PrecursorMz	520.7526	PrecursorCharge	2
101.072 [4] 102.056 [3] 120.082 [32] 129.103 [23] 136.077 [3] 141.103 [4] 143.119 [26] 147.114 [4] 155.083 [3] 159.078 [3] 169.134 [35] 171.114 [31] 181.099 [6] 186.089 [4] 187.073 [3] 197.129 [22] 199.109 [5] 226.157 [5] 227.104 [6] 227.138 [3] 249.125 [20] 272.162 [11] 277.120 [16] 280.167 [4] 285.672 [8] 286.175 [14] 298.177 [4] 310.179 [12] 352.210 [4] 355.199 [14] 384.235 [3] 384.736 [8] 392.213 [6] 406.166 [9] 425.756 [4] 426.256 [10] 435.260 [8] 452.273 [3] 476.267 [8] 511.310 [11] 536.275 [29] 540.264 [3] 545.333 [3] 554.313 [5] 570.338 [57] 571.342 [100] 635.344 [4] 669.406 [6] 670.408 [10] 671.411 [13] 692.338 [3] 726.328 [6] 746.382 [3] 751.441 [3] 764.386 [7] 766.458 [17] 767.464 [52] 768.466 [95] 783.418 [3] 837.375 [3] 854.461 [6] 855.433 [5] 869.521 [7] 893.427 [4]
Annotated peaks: imm. F at 120.082; y_4 at 536.275; a_2 at 249.125; b_2 at 277.120; y_2 at 310.179; b_3 at 406.166; y_6 at 764.386; y_7 at 893.427; y_5 at 635.344; imm. Y at 136.077; imm. E at 102.056; y_6-18 at 746.382
Top hit: FEEVPEKY
ID confidence: good, 85%
PTMs: none; Elemental formula: C49H69N9O16; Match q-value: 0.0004; Source protein: Aldehyde:ferredoxin oxidoreductase (SAMN02745219_01163, A0A1M6EA57); Precursor neutral mass: 1039.491 Da; Cleavage: one end was not made by the enzyme

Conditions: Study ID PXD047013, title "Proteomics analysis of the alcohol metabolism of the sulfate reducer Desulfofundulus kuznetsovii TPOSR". The material is from Desulfofundulus sp. TPOSR. The sample: strain: TPOSR (DSM 110707); genome: GCF_011393055.1; material: cells; time: mid-exponential phase. Digestion protease: trypsin. Measured on Orbitrap Exploris 480 (HCD).